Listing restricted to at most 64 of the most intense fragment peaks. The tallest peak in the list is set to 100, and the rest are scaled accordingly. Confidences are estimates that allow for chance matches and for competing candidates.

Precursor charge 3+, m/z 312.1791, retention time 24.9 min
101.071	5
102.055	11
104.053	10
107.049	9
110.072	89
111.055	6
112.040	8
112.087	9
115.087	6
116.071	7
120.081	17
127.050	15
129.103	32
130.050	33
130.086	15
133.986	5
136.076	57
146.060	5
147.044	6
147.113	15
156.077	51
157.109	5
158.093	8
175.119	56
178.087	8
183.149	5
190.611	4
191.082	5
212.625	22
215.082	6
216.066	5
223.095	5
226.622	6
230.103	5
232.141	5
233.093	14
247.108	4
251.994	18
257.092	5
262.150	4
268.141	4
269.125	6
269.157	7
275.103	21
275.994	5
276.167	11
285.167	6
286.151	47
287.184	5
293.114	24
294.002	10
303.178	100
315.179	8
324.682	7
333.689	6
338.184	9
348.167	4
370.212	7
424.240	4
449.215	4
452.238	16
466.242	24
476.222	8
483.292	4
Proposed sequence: RGTHLTLH
ID confidence: toss-up, 50%
Fragment matches: 110.07 imm H, 112.09 imm R-NH3, 156.08 y1, 158.09 b3++, 226.62 b4++, 287.18 a3, 315.18 b3, 324.68 b6-H2O++, 333.69 b6++, 370.21 y3, 424.24 a4, 452.24 b4, 483.29 y4

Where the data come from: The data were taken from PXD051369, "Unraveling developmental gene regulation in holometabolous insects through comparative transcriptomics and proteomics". The sample comes from Bombyx mori. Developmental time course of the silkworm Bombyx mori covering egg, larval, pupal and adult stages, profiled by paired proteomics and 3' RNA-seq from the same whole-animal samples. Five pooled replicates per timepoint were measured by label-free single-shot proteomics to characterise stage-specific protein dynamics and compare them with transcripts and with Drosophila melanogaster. Digestion enzyme: trypsin. Spectra were acquired by HCD fragmentation; the instrument was Orbitrap Exploris 480.